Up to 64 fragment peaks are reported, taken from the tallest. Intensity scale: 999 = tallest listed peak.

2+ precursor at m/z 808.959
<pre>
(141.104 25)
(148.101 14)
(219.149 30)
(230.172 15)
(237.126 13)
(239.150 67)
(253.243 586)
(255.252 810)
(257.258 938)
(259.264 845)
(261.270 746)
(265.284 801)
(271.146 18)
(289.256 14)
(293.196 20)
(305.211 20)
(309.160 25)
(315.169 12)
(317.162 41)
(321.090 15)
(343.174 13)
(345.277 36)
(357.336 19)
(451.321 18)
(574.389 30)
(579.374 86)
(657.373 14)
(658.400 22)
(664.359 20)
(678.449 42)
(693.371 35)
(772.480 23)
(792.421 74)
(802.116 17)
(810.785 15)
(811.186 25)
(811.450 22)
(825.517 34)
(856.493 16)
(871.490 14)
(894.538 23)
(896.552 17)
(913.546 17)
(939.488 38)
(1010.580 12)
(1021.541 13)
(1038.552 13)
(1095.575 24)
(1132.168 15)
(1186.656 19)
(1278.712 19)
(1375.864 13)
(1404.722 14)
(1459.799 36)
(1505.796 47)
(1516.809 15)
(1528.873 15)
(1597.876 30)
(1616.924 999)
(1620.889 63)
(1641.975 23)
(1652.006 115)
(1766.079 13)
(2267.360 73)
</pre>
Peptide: (+304.21)-DSWVFVGAK(+304.21) - 90%
Molecular formula: C64[13C]14H119N13[15N]4O19
Calculated mass: 1615.9219 Da
Cleavages seen: 5 of 8
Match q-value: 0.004
Annotated peaks:
<pre>
(141.104 25) "?"
(148.101 14) "?"
(219.149 30) "?"
(230.172 15) "?"
(237.126 13) "?"
(239.150 67) "?"
(253.243 586) "?"
(255.252 810) "?"
(257.258 938) "?"
(259.264 845) "?"
(261.270 746) "?"
(265.284 801) "?"
(271.146 18) "?"
(289.256 14) "?"
(293.196 20) "?"
(305.211 20) "?"
(309.160 25) "?"
(315.169 12) "?"
(317.162 41) "?"
(321.090 15) "?"
(343.174 13) "?"
(345.277 36) "?"
(357.336 19) "?"
(451.321 18) "y1"
(574.389 30) "?"
(579.374 86) "y3"
(657.373 14) "?"
(658.400 22) "?"
(664.359 20) "?"
(678.449 42) "y4"
(693.371 35) "?"
(772.480 23) "?"
(792.421 74) "b4"
(802.116 17) "?"
(810.785 15) "?"
(811.186 25) "?"
(811.450 22) "?"
(825.517 34) "y5"
(856.493 16) "?"
(871.490 14) "?"
(894.538 23) "?"
(896.552 17) "?"
(913.546 17) "?"
(939.488 38) "b5"
(1010.580 12) "?"
(1021.541 13) "?"
(1038.552 13) "b6"
(1095.575 24) "b7"
(1132.168 15) "?"
(1186.656 19) "?"
(1278.712 19) "?"
(1375.864 13) "?"
(1404.722 14) "?"
(1459.799 36) "?"
(1505.796 47) "?"
(1516.809 15) "?"
(1528.873 15) "?"
(1597.876 30) "?"
(1616.924 999) "prec"
(1620.889 63) "?"
(1641.975 23) "?"
(1652.006 115) "?"
(1766.079 13) "?"
(2267.360 73) "?"
</pre>

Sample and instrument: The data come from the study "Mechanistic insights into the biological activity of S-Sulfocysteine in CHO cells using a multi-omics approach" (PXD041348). Organism of origin: Cricetulus griseus. Sample details: run type: fraction series; strain: CHO-K1 GS; material: cells; extract: tryptic peptides, high pH reversed-phase fraction; fraction: fraction 4. Proteolytic enzyme: trypsin. For these measurements the instrument was timsTOF Pro.